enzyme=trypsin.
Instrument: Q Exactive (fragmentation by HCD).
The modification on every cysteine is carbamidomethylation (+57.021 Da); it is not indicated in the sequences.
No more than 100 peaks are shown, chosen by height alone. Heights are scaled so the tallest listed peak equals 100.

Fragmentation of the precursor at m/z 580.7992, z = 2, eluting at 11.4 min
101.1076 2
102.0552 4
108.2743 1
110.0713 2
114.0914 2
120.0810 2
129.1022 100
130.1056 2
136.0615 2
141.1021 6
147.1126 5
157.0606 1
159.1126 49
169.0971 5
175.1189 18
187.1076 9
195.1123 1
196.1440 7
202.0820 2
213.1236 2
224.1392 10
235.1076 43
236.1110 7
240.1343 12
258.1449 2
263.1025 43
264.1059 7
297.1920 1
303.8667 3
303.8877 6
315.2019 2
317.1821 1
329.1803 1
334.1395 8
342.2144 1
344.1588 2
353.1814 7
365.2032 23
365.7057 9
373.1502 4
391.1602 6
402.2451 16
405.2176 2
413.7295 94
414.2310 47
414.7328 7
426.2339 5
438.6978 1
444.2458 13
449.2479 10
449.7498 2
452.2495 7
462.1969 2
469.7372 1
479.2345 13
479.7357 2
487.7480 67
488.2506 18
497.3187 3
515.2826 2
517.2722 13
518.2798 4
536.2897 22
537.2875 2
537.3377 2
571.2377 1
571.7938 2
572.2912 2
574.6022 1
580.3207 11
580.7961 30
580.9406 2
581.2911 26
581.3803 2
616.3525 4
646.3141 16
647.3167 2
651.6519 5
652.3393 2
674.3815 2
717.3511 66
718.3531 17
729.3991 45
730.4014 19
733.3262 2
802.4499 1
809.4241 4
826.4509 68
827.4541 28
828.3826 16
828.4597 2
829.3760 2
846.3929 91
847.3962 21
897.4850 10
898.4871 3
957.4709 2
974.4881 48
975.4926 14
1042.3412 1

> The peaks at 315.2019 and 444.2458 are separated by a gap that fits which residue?
The interval measures 129.0439 and matches glutamate (E), residue mass 129.0426.

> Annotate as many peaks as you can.
101.1076 imm. K | 102.0552 imm. E | 159.1126 a2+ | 169.0971 b2-H2O+ | 175.1189 y1+ | 187.1076 b2+ | 258.1449 b5++ | 297.1920 b3-H2O+ | 315.2019 b3+ | 329.1803 internal-KEA | 402.2451 y3+ | 426.2339 b4-H2O+ | 444.2458 b4+ | 479.2345 y8-NH3++ | 479.7357 y8-NH3++ isotope | 487.7480 y8++ | 488.2506 y8++ isotope | 515.2826 b5+ | 517.2722 y4+ | 518.2798 y4+ isotope | 571.7938 p-H2O++ | 572.2912 p-H2O++ isotope | 580.7961 p++ | 646.3141 y5+ | 647.3167 y5+ isotope | 717.3511 y6+ | 718.3531 y6+ isotope | 828.3826 y7-H2O+ | 846.3929 y7+ | 847.3962 y7+ isotope | 957.4709 y8-NH3+ | 974.4881 y8+ | 975.4926 y8+ isotope

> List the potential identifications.
SVKEAEDNIR, probability 99%

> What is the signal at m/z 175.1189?
Identity of m/z 175.1189: y1+ - the last residue (R), charge 1+.

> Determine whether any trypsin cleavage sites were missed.
Missed cleavages: 1; C-terminal to K3.

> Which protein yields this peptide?
Prefoldin subunit 1 (PFDN1, O60925), residues 104 to 113.